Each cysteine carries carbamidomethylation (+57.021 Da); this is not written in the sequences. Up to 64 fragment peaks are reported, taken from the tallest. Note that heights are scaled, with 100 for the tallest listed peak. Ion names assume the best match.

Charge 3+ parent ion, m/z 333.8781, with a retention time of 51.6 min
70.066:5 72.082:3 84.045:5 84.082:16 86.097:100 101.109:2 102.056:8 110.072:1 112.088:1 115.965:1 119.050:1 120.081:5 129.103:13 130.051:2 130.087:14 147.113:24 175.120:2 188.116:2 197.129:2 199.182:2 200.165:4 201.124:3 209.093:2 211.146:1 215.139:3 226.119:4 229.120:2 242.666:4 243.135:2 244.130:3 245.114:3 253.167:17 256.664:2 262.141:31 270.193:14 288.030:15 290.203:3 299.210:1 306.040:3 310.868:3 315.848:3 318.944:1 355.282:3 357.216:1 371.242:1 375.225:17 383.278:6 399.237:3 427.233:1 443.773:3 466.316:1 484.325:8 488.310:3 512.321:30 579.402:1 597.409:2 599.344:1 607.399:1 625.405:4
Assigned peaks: 147.11 [y1 +K] | 262.14 [y2 +D] | 375.23 [y3 +I] | 188.12 [y3^2] | 488.31 [y4 +I] | 443.77 [y7^2 +RLE] | 270.19 [b2 +LR] | 383.28 [b3 +L] | 512.32 [b4 +E] | 256.66 [b4^2] | 625.41 [b5 +I] | 129.10 [y1-H2O] | 130.09 [y1-NH3] | 244.13 [y2-H2O] | 245.11 [y2-NH3] | 357.22 [y3-H2O] | 599.34 [y5-H2O] | 253.17 [b2-NH3] | 607.40 [b5-H2O] | 355.28 [a3] | 484.33 [a4] | 597.41 [a5] | 201.12 [internal ID-CO] | 215.14 [internal LE-CO] | 229.12 [internal ID] | 243.14 [internal LE] | 399.24 [internal RLE] | 84.05 [imm E-H2O] | 84.08 [imm K-NH3] | 86.10 [imm L/I] | 101.11 [imm K] | 102.06 [imm E] | 112.09 [imm R-NH3]
Hits:
* LRLEIIDK (prob. 0.99)
Mods: none; Chemical formula: C45H82N12O13; Calculated mass: 998.6124 Da; Precursor mass error: +0.0 ppm; Intensity explained: 82%; Backbone bonds with an ion: 7 of 7; From protein: Mitochondrial disaggregase (CLPB, Q9H078); Protein positions: 678-685; Protein's organism: Homo sapiens; Order not fixed by the main ion series: none

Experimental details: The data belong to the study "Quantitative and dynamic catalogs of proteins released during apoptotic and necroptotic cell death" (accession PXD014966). The sample originates from Homo sapiens. Experimental condition: time: 1 h; method: label-free. Protease for the digest: trypsin. Ions fragmented via HCD.